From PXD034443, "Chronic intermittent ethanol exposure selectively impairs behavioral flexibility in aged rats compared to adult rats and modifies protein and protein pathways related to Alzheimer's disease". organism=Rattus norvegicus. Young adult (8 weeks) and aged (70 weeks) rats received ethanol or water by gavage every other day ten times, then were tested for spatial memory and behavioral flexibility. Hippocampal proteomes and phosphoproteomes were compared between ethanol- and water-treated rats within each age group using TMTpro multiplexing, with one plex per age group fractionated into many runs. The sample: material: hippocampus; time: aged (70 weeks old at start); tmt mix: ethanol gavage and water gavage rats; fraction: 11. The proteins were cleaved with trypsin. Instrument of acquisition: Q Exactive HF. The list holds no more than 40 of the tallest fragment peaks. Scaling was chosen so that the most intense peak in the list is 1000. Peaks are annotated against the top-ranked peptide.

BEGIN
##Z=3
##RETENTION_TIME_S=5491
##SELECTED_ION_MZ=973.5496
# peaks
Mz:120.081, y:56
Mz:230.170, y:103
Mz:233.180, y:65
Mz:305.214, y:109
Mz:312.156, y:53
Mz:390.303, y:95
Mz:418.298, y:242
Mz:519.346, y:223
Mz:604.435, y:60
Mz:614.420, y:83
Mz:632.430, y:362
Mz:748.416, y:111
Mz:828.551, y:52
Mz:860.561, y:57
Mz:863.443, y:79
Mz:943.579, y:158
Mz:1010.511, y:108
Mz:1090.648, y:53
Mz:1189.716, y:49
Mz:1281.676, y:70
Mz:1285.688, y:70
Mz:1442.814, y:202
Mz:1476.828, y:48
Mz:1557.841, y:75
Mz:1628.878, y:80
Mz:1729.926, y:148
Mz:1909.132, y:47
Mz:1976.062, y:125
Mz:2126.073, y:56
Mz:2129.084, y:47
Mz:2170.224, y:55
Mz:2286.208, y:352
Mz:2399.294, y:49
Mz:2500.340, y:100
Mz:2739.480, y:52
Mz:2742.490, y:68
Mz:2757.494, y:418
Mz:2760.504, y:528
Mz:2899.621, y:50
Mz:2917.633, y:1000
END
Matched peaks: 748.416 y4 | 863.443 y5 | 1010.511 y6 | 1442.814 y7 | 1557.841 y8 | 1628.878 y9 | 1729.926 y10 | 1976.062 y12 | 418.298 b1 | 519.346 b2 | 632.430 b3 | 828.551 b5 | 943.579 b6 | 1090.648 b7 | 1189.716 b8 | 1476.828 b11 | 1909.132 b12 | 614.420 b3-H2O | 390.303 a1 | 604.435 a3 | 312.156 internal-PVD | 120.081 imm. F | 305.214 cleaved tag
Shortlist:
  (+304.21)-ITLPVDFVTADK(+304.21)FDEN(-17.03)AK(+304.21) - 70%
Neutral mass: 2917.627 Da